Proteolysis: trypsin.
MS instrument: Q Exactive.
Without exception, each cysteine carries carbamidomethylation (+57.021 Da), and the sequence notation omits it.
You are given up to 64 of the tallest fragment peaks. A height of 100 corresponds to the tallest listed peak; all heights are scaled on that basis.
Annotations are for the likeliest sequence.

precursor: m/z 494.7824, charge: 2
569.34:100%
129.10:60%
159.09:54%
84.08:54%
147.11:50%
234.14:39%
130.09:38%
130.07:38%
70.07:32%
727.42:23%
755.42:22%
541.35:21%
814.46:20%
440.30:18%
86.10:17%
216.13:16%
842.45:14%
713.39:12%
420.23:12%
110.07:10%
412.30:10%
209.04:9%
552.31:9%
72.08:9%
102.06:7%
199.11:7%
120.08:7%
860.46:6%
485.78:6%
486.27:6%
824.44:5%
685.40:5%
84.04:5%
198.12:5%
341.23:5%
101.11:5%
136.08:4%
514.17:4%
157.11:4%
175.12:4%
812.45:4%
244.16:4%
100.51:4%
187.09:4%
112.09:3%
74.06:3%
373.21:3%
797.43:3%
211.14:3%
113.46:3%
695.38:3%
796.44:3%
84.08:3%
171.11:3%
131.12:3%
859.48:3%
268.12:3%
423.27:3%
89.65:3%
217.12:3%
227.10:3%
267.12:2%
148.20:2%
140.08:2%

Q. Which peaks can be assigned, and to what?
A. 147.11 y1, 234.14 y2, 420.23 y3, 341.23 b3, 440.30 b4, 569.34 b5, 755.42 b6, 842.45 b7, 129.10 y1-18, 130.09 y1-17, 216.13 y2-18, 217.12 y2-17, 423.27 b4-17, 552.31 b5-17, 824.44 b7-18, 412.30 a4, 541.35 a5, 727.42 a6, 814.46 a7, 485.78 precursor-18^2, 486.27 precursor-17^2, 171.11 internal AV, 72.08 immonium V, 84.04 immonium E-18, 84.08 immonium K-17, 86.10 immonium L/I, 101.11 immonium K, 102.06 immonium E, 112.09 immonium R-17, 159.09 immonium W

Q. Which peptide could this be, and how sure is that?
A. RLAVEWSK
Confidence: secure, 99%

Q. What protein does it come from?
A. Glutamate dehydrogenase (M514_20725, A0A085NCA9), residues 37 to 44.